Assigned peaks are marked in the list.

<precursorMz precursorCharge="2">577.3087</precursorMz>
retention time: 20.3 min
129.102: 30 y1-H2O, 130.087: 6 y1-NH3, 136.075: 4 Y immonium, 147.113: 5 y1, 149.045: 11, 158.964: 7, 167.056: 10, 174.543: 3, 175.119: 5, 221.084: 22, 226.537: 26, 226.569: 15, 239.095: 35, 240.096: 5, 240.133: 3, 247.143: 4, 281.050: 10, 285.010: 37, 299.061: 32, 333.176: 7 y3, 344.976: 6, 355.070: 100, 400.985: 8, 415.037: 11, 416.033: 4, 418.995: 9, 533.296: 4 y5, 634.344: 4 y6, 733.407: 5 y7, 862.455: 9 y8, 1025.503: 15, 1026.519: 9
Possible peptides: {"KYEVTSIGEK": "strong"}
PTMs: none; Molecular formula: C51H84N12O18; Theoretical neutral mass: 1152.6027 Da; Share of listed intensity explained: 16%; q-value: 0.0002; From protein: Glycogen debranching enzyme (FOMPIDRAFT_128035, S8FR05); Order not fixed by the main ion series: K1-Y2, S6-I7, G8-E9

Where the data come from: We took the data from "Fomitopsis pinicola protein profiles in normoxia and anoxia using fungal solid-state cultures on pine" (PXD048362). Organism of origin: Fomitopsis pinicola. Protease: trypsin. Instrument of acquisition: Orbitrap Exploris 480.